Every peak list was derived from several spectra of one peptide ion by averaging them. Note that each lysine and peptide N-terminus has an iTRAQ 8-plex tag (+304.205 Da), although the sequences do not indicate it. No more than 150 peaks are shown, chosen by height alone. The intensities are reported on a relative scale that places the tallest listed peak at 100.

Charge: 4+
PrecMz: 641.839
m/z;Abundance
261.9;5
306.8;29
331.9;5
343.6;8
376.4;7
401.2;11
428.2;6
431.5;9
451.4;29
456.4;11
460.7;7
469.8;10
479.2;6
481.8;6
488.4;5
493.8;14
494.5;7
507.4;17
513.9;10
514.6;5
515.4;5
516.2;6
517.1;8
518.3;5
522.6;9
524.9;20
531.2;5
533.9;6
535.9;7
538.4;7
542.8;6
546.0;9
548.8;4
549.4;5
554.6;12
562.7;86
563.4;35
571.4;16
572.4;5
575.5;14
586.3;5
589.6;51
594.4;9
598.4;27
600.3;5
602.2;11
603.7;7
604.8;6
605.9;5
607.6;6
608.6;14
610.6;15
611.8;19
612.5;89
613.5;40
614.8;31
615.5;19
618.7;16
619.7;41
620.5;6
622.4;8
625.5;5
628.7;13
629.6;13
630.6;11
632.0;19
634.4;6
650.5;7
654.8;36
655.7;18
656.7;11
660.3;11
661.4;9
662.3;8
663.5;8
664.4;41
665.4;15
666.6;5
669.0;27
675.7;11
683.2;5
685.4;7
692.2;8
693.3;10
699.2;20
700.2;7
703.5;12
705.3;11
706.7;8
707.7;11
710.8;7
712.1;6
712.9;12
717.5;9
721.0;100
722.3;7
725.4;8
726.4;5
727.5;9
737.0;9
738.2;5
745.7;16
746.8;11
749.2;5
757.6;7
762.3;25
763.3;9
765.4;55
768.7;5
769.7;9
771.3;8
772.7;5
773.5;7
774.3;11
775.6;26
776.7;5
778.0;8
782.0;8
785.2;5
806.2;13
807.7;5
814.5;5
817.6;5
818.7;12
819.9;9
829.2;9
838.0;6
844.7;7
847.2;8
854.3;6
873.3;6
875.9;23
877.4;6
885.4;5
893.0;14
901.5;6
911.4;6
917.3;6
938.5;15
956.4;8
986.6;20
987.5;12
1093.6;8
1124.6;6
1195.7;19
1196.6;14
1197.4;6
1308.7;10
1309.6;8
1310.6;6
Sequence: SGSLFDNVLVSDDPEYAK, probability 99%
Mods: only the fixed ones
Chemical formula: C100[13C]14H178N26[15N]2O38
Theoretical neutral mass: 2563.3267 Da
Bonds covered: 8 of 17
From protein: Calreticulin-1 (CRT1, O04151)
Stretches of unproven order: S1-V8, D12-P14
Fragment assignments:
451.4,y1
456.4,y5++ or b6++
522.6,y2
571.4,y7++
614.8,y8++
619.7,b9++
664.4,y9++
669.0,b10++
685.4,y3
721.0,y10++
814.5,y4
875.9,b14++ or y13-H2O++

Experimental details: The sample was taken from Arabidopsis thaliana. The method of fragmentation was CID. Fragment masses are of low resolution, good to about 0.5 m/z.